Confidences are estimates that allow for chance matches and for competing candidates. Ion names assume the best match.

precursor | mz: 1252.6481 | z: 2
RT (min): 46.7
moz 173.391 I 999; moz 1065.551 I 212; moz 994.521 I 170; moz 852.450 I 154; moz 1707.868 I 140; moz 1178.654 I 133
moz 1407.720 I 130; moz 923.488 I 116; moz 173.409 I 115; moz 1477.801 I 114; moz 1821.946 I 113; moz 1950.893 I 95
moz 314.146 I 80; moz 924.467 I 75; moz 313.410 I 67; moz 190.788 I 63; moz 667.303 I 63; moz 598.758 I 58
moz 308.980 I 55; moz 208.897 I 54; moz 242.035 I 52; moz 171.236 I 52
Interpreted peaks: [(852.450, "y8"), (923.488, "y9"), (994.521, "y10"), (1065.551, "y11"), (1178.654, "y12"), (1477.801, "y15"), (1707.868, "y17"), (314.146, "b3"), (667.303, "b7-NH3")]
Top candidate: ANQAGLEITEAEVLAAAGTTDFLAK (confidence 90%)
Modifications: none | Elemental formula: C109H178N28O39 | Precursor mass error: +0.4 ppm | Organism: Ferrimicrobium acidiphilum

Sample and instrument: Material from Ferrimicrobium acidiphilum DSM 19497 was analysed. The proteins were cleaved with trypsin. Fragmentation was carried out by HCD, with Orbitrap Fusion as the instrument.